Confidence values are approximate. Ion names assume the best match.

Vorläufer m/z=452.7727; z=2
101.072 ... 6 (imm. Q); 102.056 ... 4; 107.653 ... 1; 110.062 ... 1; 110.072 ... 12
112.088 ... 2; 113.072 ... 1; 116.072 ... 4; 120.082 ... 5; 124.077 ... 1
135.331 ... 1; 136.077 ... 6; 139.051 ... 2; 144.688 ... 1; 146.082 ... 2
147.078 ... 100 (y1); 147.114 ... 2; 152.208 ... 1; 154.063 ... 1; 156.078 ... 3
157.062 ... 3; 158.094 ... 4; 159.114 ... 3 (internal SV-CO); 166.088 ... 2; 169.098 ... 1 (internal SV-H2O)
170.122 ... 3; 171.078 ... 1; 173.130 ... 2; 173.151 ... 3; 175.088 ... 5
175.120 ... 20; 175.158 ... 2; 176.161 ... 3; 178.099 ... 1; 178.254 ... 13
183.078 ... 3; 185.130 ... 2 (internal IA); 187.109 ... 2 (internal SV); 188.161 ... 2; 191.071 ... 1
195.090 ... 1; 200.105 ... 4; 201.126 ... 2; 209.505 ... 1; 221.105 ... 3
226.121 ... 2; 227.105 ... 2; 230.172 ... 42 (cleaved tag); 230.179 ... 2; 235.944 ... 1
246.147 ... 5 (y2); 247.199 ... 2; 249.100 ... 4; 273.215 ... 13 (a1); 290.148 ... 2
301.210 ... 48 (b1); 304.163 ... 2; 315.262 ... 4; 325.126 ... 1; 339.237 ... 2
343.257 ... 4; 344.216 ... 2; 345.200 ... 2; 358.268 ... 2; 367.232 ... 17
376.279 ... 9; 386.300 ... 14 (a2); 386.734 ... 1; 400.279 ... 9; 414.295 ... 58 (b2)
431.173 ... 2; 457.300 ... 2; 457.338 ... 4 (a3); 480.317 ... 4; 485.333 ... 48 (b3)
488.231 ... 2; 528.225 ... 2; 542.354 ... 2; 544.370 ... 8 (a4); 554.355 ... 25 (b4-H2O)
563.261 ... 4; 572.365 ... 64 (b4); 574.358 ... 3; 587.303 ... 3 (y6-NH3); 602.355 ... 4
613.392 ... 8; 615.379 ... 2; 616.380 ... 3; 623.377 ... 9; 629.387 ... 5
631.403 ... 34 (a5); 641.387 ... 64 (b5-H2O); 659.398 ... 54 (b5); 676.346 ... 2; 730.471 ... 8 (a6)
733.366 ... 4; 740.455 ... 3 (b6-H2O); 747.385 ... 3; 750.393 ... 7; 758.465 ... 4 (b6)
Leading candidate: (+229.16)-AIASSVQ [95%]
Calculated mass: 903.5228 Da | Precursor mass error: +8.8 ppm | Backbone bonds with an ion: 6 of 6 | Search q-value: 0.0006 | Protein's organism: Desulfitobacterium hafniense | Stretches of unproven order: none

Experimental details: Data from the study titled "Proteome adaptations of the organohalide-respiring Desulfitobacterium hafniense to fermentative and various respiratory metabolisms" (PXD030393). Taxon: Desulfitobacterium hafniense DCB-2. Sample conditions: strain: DCB-2; material: cells; extract: OFF-Gel peptide fraction; fraction: 04. Peptides were generated by digestion with trypsin. Instrument and fragmentation method: Orbitrap Fusion Lumos, HCD.